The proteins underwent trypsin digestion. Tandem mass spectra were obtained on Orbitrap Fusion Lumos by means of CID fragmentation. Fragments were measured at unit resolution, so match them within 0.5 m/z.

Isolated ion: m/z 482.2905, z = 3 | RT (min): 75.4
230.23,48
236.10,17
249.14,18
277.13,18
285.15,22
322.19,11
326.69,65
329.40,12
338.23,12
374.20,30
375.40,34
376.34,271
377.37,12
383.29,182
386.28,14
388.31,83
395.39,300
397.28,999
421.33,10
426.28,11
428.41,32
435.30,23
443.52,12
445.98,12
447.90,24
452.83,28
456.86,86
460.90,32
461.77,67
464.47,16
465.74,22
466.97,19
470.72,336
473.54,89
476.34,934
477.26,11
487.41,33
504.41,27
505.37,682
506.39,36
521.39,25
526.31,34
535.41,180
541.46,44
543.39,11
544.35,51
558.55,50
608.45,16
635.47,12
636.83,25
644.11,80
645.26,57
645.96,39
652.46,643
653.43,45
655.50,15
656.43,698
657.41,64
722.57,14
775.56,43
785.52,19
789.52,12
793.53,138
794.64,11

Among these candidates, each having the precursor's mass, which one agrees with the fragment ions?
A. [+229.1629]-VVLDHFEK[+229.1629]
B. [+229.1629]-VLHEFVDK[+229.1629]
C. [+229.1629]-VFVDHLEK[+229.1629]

Final answer: A, [+229.1629]-VVLDHFEK[+229.1629]. b and y ions that find a matching peak: 16 for A, 5 for B and 8 for C.

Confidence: 99%
Fragment ions:
376.34 → y1 +K[+229.1629]
505.37 → y2 +E
652.46 → y3 +F
395.39 → y4++ +H
452.83 → y5++ +D
428.41 → b2 +[+229.1629]-VV
541.46 → b3 +L
656.43 → b4 +D
793.53 → b5 +H
397.28 → b5++
470.72 → b6++ +F
535.41 → b7++ +E
487.41 → y2-H2O
775.56 → b5-H2O
388.31 → b5-H2O++
476.34 → p-H2O+++
377.37 → y1 isotope
506.39 → y2 isotope
653.43 → y3 isotope
657.41 → b4 isotope
794.64 → b5 isotope